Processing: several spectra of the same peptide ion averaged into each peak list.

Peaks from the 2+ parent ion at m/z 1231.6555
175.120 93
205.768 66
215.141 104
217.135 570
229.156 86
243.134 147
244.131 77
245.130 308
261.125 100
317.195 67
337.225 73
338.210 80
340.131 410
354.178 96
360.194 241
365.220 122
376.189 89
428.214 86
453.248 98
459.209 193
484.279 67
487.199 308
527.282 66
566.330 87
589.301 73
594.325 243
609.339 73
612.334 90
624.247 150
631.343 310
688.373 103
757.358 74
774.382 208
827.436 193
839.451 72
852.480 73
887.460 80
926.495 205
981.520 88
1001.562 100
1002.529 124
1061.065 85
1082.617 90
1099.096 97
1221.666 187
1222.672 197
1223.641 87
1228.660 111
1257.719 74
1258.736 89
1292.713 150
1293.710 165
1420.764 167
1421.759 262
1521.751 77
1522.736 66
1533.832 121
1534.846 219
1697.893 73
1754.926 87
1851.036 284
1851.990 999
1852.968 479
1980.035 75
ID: ELLQQPGYIQAGYSLLNASVAAR
Probability: 0.99
Formula: C110H176N30O34
Backbone bonds with an ion: 11 of 22
Order taken from the database: E1-L2, L3-Q4, P6-Y8, G12-Y13, S14-L16, N17-V20
Labelled peaks:
175.120 → y1
215.141 → a2
243.134 → b2
317.195 → y3
338.210 → b3-H2O
354.178 → internal-QQP
484.279 → b4
594.325 → b5-H2O
612.334 → b5
688.373 → y7
981.520 → y19-NH3++
1001.562 → y10
1221.666 → y12
1222.672 → prec-H2O++
1223.641 → b11-H2O
1292.713 → y13
1293.710 → y13 iso1
1420.764 → y14
1421.759 → y14 iso1
1533.832 → y15
1534.846 → y15 iso1
1851.036 → y18

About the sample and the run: organism=Escherichia coli. Fragmentation method: HCD.